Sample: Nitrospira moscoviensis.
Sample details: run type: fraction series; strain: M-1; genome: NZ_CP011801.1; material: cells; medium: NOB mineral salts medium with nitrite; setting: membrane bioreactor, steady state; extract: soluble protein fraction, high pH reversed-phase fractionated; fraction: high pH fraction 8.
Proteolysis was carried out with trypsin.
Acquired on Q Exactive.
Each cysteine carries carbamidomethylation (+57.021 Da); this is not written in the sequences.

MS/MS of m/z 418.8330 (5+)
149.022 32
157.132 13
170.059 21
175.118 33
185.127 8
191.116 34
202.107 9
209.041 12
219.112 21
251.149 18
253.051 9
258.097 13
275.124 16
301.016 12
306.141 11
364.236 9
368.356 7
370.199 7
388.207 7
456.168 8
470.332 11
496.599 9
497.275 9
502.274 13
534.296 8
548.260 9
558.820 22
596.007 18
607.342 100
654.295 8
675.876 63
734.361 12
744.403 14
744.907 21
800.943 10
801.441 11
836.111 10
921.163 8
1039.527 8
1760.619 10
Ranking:
1. SAFALLHHPLLRPFWER (confident)
Mods: none; Monoisotopic mass: 2089.1374 Da; Matched intensity: 66%; Protein: Glutathionylspermidine synthase pre-ATP-grasp-like domain-containing protein (NITMOv2_4077, A0A0K2GHR0); Residues: 298-314; Species: Nitrospira moscoviensis; Measured neutral mass: 2089.129 Da; Residues whose order the peaks leave open: S1-F3, A4-L5, L11-R12, P13-F14, W15-E16
Interpreted peaks: y1 (175.118); y5 (734.361); y7++ (502.274); y8++ (558.820); y9++ (607.342); y10++ (675.876); y11++ (744.403); y11+++ (496.599); y12+++ (534.296); b3 (306.141); b14++ (800.943); int AL-CO (157.132); int AL (185.127); int AF-CO (191.116); int AF (219.112); int LH (251.149); int HH (275.124); int LHH (388.207); y11++ iso1 (744.907); b14++ iso1 (801.441)